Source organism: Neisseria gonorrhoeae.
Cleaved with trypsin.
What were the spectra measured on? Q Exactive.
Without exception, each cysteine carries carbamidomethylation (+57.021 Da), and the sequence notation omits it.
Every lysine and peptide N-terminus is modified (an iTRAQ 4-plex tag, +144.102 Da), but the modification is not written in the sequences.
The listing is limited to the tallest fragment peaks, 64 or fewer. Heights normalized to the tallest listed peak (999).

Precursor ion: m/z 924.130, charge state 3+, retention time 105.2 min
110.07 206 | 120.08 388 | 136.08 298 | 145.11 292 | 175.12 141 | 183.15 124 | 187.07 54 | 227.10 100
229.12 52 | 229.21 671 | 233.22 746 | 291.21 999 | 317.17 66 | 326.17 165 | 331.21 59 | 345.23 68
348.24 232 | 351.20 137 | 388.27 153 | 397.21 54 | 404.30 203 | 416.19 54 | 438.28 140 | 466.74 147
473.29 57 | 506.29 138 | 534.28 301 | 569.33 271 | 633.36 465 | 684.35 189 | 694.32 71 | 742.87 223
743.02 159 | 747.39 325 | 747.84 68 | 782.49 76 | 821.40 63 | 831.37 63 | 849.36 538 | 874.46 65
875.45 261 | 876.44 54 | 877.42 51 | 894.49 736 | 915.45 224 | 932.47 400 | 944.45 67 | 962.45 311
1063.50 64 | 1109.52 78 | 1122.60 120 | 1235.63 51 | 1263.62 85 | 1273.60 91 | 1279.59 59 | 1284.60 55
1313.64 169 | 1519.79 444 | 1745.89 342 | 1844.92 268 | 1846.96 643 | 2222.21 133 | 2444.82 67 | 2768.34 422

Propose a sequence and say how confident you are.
{"QNFVNQGMTDAANLDLPLDMFK": "99%"}

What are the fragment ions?
120.08 [F immonium], 145.11 [cleaved tag], 291.21 [y1], 326.17 [int. DLP], 438.28 [y2], 506.29 [a3], 534.28 [b3], 569.33 [y3], 684.35 [y4], 747.39 [b5], 875.45 [b6], 894.49 [y6], 915.45 [b7-NH3], 932.47 [b7], 1122.60 [y8], 1279.59 [b10]

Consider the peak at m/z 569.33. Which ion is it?
The signal at m/z 569.33 corresponds to y3, namely the last 3 residues (MFK), charge 1+.

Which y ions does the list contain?
y1, y2, y3, y4, y6 and y8.

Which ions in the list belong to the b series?
b3, b5, b6, b7 and b10.